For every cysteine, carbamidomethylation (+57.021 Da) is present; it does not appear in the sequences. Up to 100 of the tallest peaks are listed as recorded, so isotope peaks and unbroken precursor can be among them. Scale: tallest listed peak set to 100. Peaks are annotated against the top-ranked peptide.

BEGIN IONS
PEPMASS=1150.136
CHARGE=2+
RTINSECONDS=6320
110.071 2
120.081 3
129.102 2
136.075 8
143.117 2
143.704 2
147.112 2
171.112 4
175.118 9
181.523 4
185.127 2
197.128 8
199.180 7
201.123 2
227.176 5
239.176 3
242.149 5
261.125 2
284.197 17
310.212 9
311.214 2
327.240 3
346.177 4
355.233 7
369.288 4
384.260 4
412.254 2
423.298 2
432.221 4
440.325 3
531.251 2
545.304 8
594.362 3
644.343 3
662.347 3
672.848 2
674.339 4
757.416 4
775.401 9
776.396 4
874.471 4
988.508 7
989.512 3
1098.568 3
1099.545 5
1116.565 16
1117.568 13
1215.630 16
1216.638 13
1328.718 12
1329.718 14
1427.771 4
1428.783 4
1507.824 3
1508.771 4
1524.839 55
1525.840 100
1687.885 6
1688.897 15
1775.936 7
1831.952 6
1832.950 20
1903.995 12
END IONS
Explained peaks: y1 +R at 175.118, y3 +QE at 432.221, y4 +L at 545.304, y5 +E at 674.339, y6 +T at 775.401, y7 +V at 874.471, y8 +N at 988.508, y9 +Q at 1116.565, y10 +V at 1215.630, y11 +L at 1328.718, y12 +V at 1427.771, y13 +P at 1524.839, y14 +Y at 1687.885, y16 +GS at 1831.952, b2 +LL at 227.176, b3 +G at 284.197, y9-NH3 at 1099.545, b7-H2O at 594.362, b8-H2O at 757.416, a2 at 199.180, int(LG-CO) at 143.117, int(LG) at 171.112, int(LA) at 185.127, int(PV) at 197.128, int(VT) at 201.123, int(LQ) at 242.149, int(YP) at 261.125, int(PVL) at 310.212, int(LGLA) at 355.233, Imm-Y at 136.075, int(PVL) isotope at 311.214, y8 isotope at 989.512, y9 isotope at 1117.568, y10 isotope at 1216.638, y11 isotope at 1329.718, y12 isotope at 1428.783, y13 isotope at 1525.840
Putative peptide: LLGLAGSYPVLVQNVTELQER (98%)
Modifications: none
Formula: C103H171N27O32
Calculated mass: 2298.2583 Da
Intensity explained: 77%
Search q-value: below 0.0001
Species: Toxoplasma gondii
Observed mass: 2298.257 Da

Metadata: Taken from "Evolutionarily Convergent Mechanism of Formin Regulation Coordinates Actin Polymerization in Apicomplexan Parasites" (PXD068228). Material from Toxoplasma gondii ME49 was analysed. Conditions of this sample: strain: ME49; extract: in-gel tryptic digest. Proteolytic enzyme: trypsin. Spectra from Orbitrap Eclipse.